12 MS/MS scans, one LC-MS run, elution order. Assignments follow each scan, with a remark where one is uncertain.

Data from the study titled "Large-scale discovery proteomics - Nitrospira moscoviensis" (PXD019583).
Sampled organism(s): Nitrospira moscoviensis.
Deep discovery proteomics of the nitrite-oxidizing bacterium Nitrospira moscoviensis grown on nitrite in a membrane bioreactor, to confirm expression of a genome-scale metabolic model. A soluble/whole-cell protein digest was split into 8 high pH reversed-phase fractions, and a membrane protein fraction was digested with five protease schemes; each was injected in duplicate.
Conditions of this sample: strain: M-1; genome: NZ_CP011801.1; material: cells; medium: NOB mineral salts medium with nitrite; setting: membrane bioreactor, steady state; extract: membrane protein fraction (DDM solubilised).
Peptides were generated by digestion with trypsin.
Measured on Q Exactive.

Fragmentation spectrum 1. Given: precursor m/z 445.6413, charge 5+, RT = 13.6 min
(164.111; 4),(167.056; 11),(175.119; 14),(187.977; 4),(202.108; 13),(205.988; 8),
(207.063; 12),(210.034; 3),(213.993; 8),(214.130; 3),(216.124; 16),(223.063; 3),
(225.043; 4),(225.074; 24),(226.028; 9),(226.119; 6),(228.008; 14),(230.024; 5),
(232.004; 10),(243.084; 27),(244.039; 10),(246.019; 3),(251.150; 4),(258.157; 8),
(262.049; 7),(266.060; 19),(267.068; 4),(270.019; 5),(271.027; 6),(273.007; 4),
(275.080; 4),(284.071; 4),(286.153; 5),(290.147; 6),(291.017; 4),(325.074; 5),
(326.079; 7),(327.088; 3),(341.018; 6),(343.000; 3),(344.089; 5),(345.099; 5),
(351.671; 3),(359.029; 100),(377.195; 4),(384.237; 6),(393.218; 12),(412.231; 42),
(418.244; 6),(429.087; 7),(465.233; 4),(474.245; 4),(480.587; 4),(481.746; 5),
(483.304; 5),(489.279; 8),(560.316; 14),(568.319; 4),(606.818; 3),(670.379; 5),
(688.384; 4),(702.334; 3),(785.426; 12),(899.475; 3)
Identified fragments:
175.119 → y1
290.147 → y2
418.244 → y3
489.279 → y4
560.316 → y5
785.426 → y7
393.218 → y7(2+)
899.475 → y8
258.157 → b2
412.231 → b4
568.319 → b6
481.746 → b9(2+)
606.818 → b11(2+)
480.587 → b13(3+)
384.237 → a4
Sequence: RTPGVGEHQLHINPQAAKDR
Match confidence: 99%
Molecular formula: C94H154N34O29
Bonds covered: 12 of 19
Residues whose order the peaks leave open: R1-T2, P3-G4, V5-G6, E7-Q9, L10-H11, P14-Q15

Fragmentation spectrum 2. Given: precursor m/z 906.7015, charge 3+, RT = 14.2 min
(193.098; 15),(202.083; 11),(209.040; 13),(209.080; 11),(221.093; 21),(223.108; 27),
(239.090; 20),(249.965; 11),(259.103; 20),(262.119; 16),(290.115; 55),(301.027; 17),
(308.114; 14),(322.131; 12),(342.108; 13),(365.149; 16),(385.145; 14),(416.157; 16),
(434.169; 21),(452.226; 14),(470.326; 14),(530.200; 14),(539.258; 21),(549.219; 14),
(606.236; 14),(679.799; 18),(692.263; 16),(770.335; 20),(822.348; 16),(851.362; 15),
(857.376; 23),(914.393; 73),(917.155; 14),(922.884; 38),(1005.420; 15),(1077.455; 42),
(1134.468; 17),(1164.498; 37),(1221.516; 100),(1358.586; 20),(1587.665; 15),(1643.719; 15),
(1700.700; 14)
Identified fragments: no assignments
Sequence: no confident match

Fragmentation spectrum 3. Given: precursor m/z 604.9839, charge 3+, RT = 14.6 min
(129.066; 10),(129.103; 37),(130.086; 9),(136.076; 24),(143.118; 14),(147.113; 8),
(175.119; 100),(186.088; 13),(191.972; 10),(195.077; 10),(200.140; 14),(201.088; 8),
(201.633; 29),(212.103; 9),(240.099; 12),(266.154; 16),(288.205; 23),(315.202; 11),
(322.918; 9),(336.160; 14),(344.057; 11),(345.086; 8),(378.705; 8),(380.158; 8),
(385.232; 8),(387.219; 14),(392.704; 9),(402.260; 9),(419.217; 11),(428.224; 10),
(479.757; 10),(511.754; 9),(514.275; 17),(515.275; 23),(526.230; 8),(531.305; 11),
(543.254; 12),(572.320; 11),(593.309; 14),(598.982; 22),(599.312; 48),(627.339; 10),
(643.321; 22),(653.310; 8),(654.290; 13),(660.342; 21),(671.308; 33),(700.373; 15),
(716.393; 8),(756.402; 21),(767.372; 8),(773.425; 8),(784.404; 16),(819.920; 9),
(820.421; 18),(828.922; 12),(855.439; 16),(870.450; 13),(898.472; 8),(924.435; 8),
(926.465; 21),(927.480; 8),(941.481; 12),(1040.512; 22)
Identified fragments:
175.119 → y1
402.260 → y3
201.633 → y3(2+)
531.305 → y4
266.154 → y4(2+)
660.342 → y5
773.425 → y6
387.219 → y6(2+)
479.757 → y8(2+)
515.275 → y9(2+)
700.373 → y12(2+)
543.254 → b4
671.308 → b5
336.160 → b5(2+)
784.404 → b6
392.704 → b6(2+)
855.439 → b7
428.224 → b7(2+)
926.465 → b8
1040.512 → b9
819.920 → b14(2+)
385.232 → y3-NH3
514.275 → y4-NH3
643.321 → y5-NH3
756.402 → y6-NH3
378.705 → y6-NH3(2+)
870.450 → y7-NH3
941.481 → y8-NH3
627.339 → y11-NH3(2+)
240.099 → b2-H2O
526.230 → b4-NH3
653.310 → b5-H2O
654.290 → b5-NH3
767.372 → b6-NH3
419.217 → b7-H2O(2+)
511.754 → b9-H2O(2+)
898.472 → a8
598.982 → parent-H2O(3+)
599.312 → parent-NH3(3+)
186.088 → int. AN
201.088 → int. EA
Sequence: QEREQLAANLEEARR
Match confidence: 99%
Molecular formula: C73H125N27O27
Bonds covered: 11 of 14
Residues whose order the peaks leave open: Q1-R3, A13-R14

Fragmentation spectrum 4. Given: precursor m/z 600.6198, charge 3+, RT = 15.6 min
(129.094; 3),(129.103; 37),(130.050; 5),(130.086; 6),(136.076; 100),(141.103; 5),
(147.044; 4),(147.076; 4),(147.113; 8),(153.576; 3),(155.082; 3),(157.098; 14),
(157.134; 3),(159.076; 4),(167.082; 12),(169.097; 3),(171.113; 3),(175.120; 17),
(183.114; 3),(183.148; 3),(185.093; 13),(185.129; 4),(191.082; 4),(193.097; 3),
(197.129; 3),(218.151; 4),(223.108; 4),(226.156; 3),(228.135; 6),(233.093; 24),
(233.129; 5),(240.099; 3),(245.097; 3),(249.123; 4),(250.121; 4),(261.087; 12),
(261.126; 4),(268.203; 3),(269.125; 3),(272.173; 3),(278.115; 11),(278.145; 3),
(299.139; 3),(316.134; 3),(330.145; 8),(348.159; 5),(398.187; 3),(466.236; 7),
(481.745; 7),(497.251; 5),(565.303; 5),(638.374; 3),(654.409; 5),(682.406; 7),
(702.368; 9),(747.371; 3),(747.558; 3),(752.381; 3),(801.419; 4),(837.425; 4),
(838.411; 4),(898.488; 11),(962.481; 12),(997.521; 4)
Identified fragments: no assignments
Sequence: unidentified

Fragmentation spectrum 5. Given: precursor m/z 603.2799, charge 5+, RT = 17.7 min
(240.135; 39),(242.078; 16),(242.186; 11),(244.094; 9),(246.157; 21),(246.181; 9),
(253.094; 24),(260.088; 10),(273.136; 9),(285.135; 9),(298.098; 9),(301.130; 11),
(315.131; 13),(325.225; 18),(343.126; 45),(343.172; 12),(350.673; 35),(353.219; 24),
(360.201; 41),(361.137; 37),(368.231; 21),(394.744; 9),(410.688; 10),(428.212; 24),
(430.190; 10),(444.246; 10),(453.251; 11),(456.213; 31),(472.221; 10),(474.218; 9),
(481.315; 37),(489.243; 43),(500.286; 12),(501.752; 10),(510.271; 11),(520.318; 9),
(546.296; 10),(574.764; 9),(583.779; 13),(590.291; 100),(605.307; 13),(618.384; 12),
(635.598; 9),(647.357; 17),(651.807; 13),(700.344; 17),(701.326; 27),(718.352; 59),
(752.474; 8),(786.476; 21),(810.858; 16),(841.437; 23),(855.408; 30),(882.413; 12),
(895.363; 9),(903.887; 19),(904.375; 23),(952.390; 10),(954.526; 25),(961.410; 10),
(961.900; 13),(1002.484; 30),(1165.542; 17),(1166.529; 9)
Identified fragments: no assignments
Sequence: not identified

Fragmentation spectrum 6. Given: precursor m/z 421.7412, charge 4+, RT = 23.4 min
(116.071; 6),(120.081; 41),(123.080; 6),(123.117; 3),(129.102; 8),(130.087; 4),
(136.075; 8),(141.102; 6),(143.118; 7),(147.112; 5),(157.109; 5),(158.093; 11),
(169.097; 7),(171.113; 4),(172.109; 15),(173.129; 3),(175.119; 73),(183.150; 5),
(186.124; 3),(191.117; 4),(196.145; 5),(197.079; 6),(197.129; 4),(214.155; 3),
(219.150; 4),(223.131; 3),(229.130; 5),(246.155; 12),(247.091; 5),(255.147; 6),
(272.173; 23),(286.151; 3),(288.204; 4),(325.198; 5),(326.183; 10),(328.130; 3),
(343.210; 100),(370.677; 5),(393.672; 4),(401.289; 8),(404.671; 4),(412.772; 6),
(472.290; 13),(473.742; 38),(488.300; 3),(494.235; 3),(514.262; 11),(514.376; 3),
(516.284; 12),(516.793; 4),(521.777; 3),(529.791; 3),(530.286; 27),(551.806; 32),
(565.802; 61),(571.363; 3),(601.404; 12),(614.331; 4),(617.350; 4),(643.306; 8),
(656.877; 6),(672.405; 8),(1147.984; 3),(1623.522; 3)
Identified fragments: no assignments
Sequence: no reliable match

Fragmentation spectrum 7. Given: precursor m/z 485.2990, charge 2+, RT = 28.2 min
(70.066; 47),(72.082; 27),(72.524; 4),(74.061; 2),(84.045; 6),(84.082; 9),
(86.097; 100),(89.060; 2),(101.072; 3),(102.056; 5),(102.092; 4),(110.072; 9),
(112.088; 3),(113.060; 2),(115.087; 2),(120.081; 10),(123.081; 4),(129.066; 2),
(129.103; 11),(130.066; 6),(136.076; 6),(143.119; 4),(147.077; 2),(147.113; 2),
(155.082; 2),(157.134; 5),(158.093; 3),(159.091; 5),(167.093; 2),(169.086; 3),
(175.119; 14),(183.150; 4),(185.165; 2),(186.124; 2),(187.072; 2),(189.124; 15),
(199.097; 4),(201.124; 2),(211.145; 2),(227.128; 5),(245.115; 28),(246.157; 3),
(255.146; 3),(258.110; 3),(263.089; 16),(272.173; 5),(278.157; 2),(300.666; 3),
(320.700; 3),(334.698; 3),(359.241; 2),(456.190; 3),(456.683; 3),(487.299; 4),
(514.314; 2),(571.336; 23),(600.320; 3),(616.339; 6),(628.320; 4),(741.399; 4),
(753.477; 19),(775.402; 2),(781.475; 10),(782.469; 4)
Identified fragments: no assignments
Sequence: no confident match

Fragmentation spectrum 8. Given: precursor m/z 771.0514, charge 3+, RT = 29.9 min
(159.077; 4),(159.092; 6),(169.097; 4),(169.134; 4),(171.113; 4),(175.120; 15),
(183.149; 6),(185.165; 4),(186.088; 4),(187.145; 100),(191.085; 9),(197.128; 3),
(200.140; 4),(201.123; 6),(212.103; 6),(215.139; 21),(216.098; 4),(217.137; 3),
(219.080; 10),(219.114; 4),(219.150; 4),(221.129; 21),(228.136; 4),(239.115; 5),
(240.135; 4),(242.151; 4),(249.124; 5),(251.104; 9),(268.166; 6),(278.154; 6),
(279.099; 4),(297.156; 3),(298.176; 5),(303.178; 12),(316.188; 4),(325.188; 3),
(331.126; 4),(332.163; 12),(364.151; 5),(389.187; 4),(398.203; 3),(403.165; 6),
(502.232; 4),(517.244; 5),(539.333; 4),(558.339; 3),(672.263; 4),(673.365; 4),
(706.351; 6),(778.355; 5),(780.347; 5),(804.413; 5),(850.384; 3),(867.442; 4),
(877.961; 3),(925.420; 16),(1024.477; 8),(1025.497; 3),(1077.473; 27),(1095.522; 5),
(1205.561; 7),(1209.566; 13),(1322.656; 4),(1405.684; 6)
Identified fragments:
278.154 → y2
780.347 → y6
1077.473 → y9
1205.561 → y10
1405.684 → y12
867.442 → y16(2+)
215.139 → b2
316.188 → b3
389.187 → y3-NH3
517.244 → y4-H2O
197.128 → b2-H2O
298.176 → b3-H2O
187.145 → a2
216.098 → int. TGG
228.136 → int. GGI
331.126 → int. DTGG
364.151 → int. TFD
672.263 → int. PAENME
Sequence: TITFDTGGISLKPAENMEQMK
Match confidence: 90%
Molecular formula: C99H163N25O34S2
Bonds covered: 8 of 20
Residues whose order the peaks leave open: T1-I2, F4-D5, T6-I9, S10-L11, P13-E15, N16-Q19, M20-K21

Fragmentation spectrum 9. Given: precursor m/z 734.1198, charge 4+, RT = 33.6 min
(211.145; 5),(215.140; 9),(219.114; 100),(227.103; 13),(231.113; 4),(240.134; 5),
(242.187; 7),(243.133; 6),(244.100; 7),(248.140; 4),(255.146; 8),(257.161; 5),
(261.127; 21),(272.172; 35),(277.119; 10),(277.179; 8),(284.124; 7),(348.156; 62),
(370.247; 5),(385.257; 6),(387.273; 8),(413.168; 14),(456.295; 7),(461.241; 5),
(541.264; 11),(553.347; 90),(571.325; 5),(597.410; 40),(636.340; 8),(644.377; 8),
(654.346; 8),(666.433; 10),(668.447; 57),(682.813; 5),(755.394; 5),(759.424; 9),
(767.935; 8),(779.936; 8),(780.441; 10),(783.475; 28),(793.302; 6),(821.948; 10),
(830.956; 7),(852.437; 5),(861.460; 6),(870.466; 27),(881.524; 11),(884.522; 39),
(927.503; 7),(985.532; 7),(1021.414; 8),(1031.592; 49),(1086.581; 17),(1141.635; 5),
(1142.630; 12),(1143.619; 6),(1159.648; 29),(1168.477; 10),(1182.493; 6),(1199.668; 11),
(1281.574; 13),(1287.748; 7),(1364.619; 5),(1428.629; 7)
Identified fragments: no assignments
Sequence: not identified

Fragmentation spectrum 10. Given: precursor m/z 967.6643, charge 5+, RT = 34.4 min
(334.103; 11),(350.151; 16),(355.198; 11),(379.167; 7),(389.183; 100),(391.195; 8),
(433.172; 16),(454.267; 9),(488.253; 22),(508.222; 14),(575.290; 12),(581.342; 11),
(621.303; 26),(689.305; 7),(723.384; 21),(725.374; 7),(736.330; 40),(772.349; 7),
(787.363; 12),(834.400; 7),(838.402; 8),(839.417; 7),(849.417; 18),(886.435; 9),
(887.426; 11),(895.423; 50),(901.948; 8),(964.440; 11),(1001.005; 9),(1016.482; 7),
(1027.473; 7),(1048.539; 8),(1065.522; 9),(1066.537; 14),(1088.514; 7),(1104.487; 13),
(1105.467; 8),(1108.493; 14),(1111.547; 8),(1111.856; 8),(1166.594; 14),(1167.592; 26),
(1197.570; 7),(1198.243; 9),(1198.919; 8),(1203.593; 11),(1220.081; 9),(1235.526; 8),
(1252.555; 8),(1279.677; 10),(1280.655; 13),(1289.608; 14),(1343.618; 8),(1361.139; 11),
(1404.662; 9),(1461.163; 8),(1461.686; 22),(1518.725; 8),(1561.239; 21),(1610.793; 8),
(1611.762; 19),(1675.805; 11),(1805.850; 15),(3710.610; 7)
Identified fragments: no assignments
Sequence: none found

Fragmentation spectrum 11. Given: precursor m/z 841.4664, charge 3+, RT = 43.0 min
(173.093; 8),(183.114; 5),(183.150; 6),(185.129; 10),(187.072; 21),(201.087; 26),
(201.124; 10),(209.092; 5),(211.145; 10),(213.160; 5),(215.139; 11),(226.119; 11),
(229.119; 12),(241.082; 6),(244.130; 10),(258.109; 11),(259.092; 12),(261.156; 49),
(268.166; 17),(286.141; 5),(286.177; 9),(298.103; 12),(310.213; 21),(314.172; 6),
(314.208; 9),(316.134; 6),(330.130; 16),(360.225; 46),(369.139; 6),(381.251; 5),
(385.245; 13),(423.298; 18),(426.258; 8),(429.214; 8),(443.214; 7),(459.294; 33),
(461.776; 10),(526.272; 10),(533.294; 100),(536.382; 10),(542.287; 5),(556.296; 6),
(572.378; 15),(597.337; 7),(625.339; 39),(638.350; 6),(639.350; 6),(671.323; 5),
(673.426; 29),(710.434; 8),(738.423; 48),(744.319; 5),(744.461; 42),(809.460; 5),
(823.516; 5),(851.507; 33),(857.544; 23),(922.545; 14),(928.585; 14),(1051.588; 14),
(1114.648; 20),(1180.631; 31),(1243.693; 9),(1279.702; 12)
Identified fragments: no assignments
Sequence: not identified

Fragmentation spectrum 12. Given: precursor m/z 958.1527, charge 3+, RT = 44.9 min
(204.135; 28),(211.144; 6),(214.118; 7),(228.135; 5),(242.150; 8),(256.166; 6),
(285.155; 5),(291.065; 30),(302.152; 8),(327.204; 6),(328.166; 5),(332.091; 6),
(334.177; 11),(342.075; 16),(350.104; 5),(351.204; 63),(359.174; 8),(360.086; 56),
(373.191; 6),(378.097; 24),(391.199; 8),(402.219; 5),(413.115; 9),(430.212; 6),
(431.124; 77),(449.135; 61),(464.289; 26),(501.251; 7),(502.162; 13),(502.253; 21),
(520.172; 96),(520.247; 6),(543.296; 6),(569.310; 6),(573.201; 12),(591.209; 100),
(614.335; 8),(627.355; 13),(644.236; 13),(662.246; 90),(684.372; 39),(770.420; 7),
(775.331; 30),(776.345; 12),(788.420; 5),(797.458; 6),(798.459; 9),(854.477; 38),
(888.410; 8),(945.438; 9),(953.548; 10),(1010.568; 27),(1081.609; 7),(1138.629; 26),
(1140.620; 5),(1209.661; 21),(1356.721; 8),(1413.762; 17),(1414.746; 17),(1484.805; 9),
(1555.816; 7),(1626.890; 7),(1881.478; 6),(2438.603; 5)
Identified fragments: no assignments
Sequence: no reliable match